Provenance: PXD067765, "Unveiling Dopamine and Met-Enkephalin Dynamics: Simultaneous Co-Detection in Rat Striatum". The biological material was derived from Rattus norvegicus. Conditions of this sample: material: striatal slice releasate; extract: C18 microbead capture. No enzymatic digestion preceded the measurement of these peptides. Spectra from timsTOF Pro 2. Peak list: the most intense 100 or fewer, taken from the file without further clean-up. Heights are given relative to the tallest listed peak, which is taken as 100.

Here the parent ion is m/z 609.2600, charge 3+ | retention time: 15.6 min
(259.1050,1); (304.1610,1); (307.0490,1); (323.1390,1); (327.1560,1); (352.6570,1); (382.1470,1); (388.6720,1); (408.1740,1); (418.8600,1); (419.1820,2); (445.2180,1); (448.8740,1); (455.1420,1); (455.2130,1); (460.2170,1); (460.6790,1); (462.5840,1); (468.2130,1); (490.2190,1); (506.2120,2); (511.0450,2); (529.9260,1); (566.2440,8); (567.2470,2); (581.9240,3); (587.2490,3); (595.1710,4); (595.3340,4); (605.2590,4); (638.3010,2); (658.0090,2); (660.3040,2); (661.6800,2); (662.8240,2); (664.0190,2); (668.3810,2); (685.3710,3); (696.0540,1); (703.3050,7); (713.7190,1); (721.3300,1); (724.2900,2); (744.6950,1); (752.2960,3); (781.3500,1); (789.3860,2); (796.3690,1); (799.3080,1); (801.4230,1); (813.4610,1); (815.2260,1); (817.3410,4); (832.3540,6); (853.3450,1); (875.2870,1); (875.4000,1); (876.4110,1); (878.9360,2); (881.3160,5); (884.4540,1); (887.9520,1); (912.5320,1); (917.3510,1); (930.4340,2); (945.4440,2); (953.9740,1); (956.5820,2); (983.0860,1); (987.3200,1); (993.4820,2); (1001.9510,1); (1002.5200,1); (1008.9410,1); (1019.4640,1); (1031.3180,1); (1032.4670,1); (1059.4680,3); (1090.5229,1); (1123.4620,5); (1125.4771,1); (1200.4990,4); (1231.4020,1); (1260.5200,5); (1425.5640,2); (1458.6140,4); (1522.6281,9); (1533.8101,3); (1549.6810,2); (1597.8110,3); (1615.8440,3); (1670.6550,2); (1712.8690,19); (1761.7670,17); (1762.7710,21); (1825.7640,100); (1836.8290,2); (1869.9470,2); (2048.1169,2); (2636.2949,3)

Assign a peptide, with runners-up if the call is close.
(ac)-SFGRDM(ox)ELEHFDER
Est. probability: 99%

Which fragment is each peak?
259.1050 = b2-18, 304.1610 = y2, 408.1740 = y6-17^2+, 419.1820 = y3, 490.2190 = b4, 566.2440 = y4, 567.2470 = y4 isotope, 587.2490 = b5-18, 605.2590 = b5, 703.3050 = y5, 752.2960 = b6, 817.3410 = b13-18^2+, 832.3540 = y6, 853.3450 = a7, 881.3160 = b7, 930.4340 = b8-64, 945.4440 = y7, 1059.4680 = b9-64, 1123.4620 = b9, 1260.5200 = b10, 1458.6140 = b12-64, 1522.6281 = b12, 1549.6810 = y12, 1825.7640 = precursor

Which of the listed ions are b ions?
b4, b5, b6, b7, b9, b10 and b12.

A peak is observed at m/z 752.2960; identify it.
That's b6 at m/z 752.2960, in other words the first 6 residues (SFGRDM), charge 1+.